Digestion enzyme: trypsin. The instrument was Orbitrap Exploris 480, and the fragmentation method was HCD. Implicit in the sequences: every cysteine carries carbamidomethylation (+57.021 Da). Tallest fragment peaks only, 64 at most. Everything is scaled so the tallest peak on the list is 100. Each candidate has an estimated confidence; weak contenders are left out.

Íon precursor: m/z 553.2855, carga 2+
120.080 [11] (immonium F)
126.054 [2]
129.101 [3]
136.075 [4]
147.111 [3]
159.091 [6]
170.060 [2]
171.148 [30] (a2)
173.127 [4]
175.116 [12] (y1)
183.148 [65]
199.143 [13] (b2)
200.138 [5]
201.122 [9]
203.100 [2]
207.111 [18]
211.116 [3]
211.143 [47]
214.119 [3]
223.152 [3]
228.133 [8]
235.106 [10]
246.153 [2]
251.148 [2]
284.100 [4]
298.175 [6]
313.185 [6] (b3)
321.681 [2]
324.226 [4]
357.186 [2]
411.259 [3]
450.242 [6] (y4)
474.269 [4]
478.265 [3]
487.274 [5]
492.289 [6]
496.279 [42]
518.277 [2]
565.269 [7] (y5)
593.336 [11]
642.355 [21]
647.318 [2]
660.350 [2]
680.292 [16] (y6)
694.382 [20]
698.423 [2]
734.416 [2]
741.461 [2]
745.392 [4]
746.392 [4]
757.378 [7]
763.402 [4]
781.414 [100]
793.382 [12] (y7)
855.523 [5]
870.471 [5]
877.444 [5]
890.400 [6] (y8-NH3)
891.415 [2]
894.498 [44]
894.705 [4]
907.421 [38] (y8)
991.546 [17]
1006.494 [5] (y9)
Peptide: VVNLDDAFGR, confident, 99%
PTMs: none
Calculated mass: 1104.5564 Da
Error: +0.1 ppm
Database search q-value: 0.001
Observed mass: 1104.556 Da
Order not fixed by the main ion series: A7-G9
Probably co-isolated: LPISTTFVAR, 2+, precursor 552.82. Ions: b2 211.143, y2 246.153, b3 324.226, b4 411.259, y4 492.289, y5 593.336, y6 694.382, y7 781.414, y8 894.498, y9 991.546